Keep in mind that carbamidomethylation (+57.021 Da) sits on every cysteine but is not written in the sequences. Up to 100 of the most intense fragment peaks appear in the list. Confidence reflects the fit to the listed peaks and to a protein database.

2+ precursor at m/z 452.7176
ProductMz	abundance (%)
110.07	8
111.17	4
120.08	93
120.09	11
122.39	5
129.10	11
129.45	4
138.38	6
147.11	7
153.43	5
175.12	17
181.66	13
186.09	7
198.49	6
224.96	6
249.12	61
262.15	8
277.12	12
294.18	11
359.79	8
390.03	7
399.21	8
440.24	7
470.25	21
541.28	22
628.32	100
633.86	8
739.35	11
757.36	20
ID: FESAAHSR
Estimated confidence: 0.99
Also possible: none close
Mods: none; Molecular formula: C38H57N13O13; Calculated mass: 903.4199 Da; Share of listed intensity explained: 75%; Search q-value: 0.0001; Source protein: Conserved protein (Rv3075c, I6YF40); Residues: 40-47; Protein's organism: Mycobacterium tuberculosis; Measured neutral mass: 903.421 Da; Order not shown by the fragments: none
Fragment ions: 175.12 [y1] | 262.15 [y2] | 399.21 [y3] | 470.25 [y4] | 541.28 [y5] | 628.32 [y6] | 757.36 [y7] | 277.12 [b2] | 739.35 [y7-H2O] | 249.12 [a2] | 110.07 [Imm-H] | 120.08 [Imm-F]

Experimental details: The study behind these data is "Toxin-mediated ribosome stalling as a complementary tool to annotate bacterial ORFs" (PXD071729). Sample source (organism): Mycobacterium tuberculosis H37Rv. The proteins had been digested by trypsin. The mass spectrometer was Orbitrap Eclipse.